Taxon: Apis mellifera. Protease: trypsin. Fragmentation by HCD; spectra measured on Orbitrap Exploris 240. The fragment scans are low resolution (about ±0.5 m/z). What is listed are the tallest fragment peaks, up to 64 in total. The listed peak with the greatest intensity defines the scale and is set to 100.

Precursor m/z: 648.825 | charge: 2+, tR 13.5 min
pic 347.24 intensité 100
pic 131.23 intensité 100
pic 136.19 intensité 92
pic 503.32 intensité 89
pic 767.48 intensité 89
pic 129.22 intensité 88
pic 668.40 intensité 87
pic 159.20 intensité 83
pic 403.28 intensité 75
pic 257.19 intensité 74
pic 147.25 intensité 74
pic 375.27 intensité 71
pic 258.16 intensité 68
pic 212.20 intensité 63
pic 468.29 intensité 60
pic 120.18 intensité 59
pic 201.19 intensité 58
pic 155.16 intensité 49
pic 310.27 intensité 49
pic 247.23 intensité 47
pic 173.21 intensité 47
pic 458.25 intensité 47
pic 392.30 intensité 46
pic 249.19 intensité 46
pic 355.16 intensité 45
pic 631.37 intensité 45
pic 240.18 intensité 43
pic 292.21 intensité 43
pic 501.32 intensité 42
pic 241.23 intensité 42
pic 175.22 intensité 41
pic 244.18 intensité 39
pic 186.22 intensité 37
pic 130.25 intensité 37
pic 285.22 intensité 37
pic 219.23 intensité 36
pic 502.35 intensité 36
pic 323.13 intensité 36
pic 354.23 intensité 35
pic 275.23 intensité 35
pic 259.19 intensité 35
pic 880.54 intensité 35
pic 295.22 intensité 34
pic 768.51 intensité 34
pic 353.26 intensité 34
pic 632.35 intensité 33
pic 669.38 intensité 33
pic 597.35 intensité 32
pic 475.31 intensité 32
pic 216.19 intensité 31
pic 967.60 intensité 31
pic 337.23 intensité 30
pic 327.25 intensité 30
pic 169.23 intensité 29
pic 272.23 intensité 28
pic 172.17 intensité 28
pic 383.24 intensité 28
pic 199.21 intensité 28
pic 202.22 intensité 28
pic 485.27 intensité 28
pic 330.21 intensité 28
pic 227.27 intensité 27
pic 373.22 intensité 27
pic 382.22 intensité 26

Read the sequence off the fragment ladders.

The precursor sits at m/z 648.825 with charge 2+, so the neutral mass is 1295.635 Da.

y ladder, read from the C-terminal end, beginning with water plus a proton (19.018):
y1 147.25: +128.23 = K/Q
y2 310.27: +163.02 = Y
y4 468.29: +158.02 = possibly A + S, or G + T
y5 597.35: +129.06 = E
y6 668.40: +71.05 = A
y7 767.48: +99.08 = V
y8 880.54: +113.06 = L/I
y9 967.60: +87.06 = S
Subtract the last y ion from the whole peptide (MH+): 329.04 = residues left unassigned

b ladder (N-terminus first), start = proton (1.007):
b2 159.20: +158.19 = possibly A + S, or G + T
b3 216.19: +56.99 = G
b4 330.21: +114.02 = N

Reading, N- to C-terminus: <158.19>GNSLVAE<158.02>Y(K/Q) (unresolved stretches are given as masses). Mass does not tell L from I, so L stands for either.

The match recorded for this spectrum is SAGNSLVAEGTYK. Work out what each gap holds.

- SA: calculated 158.069, observed 158.19
- GT: calculated 158.069, observed 158.02
Calculated mass 1295.636 Da; observed 1295.635 Da.

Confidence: 99%
Matched peaks: [(147.25, "y1"), (310.27, "y2"), (468.29, "y4"), (597.35, "y5"), (668.40, "y6"), (767.48, "y7"), (880.54, "y8"), (967.60, "y9"), (159.20, "b2"), (216.19, "b3"), (330.21, "b4"), (129.22, "y1-H2O"), (292.21, "y2-H2O"), (131.23, "a2"), (136.19, "Y immonium"), (669.38, "y6 isotope"), (768.51, "y7 isotope")]